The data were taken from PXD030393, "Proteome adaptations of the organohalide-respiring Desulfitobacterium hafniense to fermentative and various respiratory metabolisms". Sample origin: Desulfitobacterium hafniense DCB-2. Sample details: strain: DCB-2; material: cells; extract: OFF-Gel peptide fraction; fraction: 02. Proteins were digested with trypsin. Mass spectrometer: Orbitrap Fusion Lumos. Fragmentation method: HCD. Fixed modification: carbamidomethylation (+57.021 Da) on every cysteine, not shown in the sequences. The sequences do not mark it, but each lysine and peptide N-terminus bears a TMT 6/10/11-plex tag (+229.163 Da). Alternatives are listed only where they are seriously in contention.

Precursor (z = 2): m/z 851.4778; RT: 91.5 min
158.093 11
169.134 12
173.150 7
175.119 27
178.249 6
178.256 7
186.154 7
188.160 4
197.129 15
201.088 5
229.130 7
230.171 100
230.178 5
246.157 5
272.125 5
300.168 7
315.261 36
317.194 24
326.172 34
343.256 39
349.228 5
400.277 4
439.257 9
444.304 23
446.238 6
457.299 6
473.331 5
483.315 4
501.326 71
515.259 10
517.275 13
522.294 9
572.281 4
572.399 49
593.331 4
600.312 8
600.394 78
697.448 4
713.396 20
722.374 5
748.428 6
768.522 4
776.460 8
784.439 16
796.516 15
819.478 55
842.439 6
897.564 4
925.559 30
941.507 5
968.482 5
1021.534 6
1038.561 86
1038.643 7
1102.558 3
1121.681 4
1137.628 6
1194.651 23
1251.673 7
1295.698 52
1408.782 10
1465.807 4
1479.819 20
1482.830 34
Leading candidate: ITGVPVELM[Oxidation]AEAAR (confident)
Chemical formula: C71[13C]4H129N18[15N]O23S
Theoretical neutral mass: 1700.9334 Da
Precursor error: +4.5 ppm
Matched intensity: 79%
Bond coverage: 13 of 13
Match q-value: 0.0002
Organism: Desulfitobacterium hafniense
Measured neutral mass: 1700.941 Da
Annotation:
158.093 11 y1-17
169.134 12 none
173.150 7 none
175.119 27 y1
178.249 6 none
178.256 7 none
186.154 7 none
188.160 4 none
197.129 15 none
201.088 5 none
229.130 7 y2-17
230.171 100 tag ion
230.178 5 none
246.157 5 y2
272.125 5 internal-AEA
300.168 7 y3-17
315.261 36 a1
317.194 24 y3
326.172 34 internal-PVE
343.256 39 b1
349.228 5 none
400.277 4 none
439.257 9 internal-PVEL
444.304 23 b2
446.238 6 y4
457.299 6 none
473.331 5 a3
483.315 4 b3-18
501.326 71 b3
515.259 10 none
517.275 13 y5
522.294 9 none
572.281 4 none
572.399 49 a4
593.331 4 none
600.312 8 y6-64
600.394 78 b4
697.448 4 b5
713.396 20 y7-64
722.374 5 none
748.428 6 none
768.522 4 a6
776.460 8 none
784.439 16 none
796.516 15 b6
819.478 55 precursor-64(2+)
842.439 6 y8-64
897.564 4 a7
925.559 30 b7
941.507 5 y9-64
968.482 5 none
1021.534 6 none
1038.561 86 y10-64
1038.643 7 b8
1102.558 3 y10
1121.681 4 b9-64
1137.628 6 y11-64
1194.651 23 y12-64
1251.673 7 none
1295.698 52 y13-64
1408.782 10 none
1465.807 4 none
1479.819 20 none
1482.830 34 none